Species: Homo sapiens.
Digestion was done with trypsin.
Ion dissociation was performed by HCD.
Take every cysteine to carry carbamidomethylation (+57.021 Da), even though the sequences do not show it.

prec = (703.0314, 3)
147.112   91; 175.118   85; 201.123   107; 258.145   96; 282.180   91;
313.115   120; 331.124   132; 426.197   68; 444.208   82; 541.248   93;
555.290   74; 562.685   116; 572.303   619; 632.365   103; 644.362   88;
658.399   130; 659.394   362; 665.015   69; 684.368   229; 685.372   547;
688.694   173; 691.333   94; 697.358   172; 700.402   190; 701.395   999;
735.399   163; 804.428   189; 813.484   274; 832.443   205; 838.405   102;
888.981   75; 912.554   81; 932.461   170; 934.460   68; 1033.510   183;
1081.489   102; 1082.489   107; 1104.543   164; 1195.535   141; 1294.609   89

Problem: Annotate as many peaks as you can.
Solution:
147.112 → y1
201.123 → internal SL
258.145 → y2-H2O
313.115 → b3-H2O
331.124 → b3
426.197 → b4-H2O
444.208 → b4
541.248 → b10++
572.303 → y5
665.015 → y18+++
697.358 → prec-NH3+++
700.402 → y6
735.399 → y13++
813.484 → y7
832.443 → y15++
838.405 → b8
888.981 → y16++
912.554 → y8
1081.489 → b10
1082.489 → b10 M+1
1195.535 → b11
1294.609 → b12

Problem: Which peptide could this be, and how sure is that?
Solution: [Carbamyl]-ASELGHSLNENVLKPAQEK (very strong)